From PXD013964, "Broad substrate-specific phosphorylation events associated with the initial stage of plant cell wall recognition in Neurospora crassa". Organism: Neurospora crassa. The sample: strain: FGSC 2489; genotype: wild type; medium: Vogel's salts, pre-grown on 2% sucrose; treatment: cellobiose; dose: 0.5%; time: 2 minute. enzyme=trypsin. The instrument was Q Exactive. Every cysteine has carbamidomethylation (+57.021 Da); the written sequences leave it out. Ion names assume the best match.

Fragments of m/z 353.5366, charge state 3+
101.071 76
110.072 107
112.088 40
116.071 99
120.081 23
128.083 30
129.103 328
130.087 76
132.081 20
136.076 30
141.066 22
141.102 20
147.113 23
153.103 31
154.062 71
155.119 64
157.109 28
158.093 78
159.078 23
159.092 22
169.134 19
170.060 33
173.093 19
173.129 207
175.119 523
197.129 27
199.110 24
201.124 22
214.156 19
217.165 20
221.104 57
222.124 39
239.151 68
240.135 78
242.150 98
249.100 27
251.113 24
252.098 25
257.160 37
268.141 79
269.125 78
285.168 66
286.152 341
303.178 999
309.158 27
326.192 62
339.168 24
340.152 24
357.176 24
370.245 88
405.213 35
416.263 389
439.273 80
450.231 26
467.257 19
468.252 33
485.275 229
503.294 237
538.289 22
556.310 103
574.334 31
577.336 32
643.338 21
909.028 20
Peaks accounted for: 303.18 -> y2, 175.12 -> y1, 416.26 -> y3, 286.15 -> y2-NH3, 503.29 -> y4, 485.28 -> b4, 173.13 -> int. SI-CO, 556.31 -> b5, 242.15 -> int. QL, 370.25 -> b3, 240.14 -> b2-NH3, 158.09 -> y1-NH3, 101.07 -> Q immonium, 239.15 -> b2-H2O, 285.17 -> y2-H2O, 112.09 -> R-NH3 immonium, 257.16 -> b2, 574.33 -> y5, 157.11 -> y1-H2O, 357.18 -> int. QLD, 120.08 -> b2-H2O^2, 159.08 -> int. AS, 201.12 -> int. SI, 141.07 -> int. AS-H2O, 643.34 -> b6, 214.16 -> int. QL-CO, 467.26 -> b4-H2O
Proposed peptide: KQLDASIQR [99%]
Mods: none; Precursor error: -0.0 ppm; Matched intensity: 69%; Bond coverage: 7 of 8; Protein: Acetolactate synthase (NCU07982, V5INN6); Order not shown by the fragments: K1-Q2